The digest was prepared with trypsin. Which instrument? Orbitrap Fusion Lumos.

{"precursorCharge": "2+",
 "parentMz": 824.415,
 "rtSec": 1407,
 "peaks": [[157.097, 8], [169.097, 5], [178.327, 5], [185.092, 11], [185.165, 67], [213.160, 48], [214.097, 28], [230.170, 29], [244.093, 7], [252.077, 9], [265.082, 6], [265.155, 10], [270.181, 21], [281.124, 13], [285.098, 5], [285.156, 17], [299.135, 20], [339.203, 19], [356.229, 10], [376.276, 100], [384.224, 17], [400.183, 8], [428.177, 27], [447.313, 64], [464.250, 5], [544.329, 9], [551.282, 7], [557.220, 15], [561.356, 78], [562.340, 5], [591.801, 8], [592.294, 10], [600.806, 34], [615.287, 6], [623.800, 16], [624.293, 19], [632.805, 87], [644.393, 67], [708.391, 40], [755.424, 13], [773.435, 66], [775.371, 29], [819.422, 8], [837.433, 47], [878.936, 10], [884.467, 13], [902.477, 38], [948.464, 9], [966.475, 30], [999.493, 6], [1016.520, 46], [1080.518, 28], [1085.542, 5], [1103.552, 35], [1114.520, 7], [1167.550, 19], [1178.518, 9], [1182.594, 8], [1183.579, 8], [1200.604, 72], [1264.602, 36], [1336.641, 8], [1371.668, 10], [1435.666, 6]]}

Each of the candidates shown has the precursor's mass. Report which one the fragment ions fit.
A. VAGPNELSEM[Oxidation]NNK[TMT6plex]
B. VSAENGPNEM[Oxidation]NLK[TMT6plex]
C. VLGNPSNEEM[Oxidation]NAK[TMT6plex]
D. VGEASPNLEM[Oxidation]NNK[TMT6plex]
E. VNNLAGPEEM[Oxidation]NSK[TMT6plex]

Result: C, VLGNPSNEEM[Oxidation]NAK[TMT6plex].

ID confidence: near certain
Explained peaks:
| m/z | ion |
|---|---|
| 157.097 | int PS-CO |
| 185.092 | int PS |
| 185.165 | a2 |
| 213.160 | b2 |
| 230.170 | cleaved tag |
| 244.093 | int NE |
| 270.181 | b3 |
| 281.124 | int NPS-H2O |
| 285.156 | int LGN |
| 299.135 | int NPS |
| 356.229 | a4 |
| 376.276 | y1 |
| 384.224 | b4 |
| 428.177 | int PSNE |
| 447.313 | y2 |
| 464.250 | b5-NH3 |
| 544.329 | y3-NH3 |
| 551.282 | b6-NH3 |
| 557.220 | int PSNEE |
| 561.356 | y3 |
| 600.806 | y9-CH4SO++ |
| 623.800 | y9-H2O++ |
| 624.293 | y9-NH3++ |
| 632.805 | y9++ |
| 644.393 | y4-CH4SO |
| 708.391 | y4 |
| 773.435 | y5-CH4SO |
| 819.422 | y5-H2O |
| 837.433 | y5 |
| 902.477 | y6-CH4SO |
| 948.464 | y6-H2O |
| 966.475 | y6 |
| 1016.520 | y7-CH4SO |
| 1080.518 | y7 |
| 1103.552 | y8-CH4SO |
| 1167.550 | y8 |
| 1200.604 | y9-CH4SO |
| 1264.602 | y9 |
| 1371.668 | y11-CH4SO |
| 1435.666 | y11 |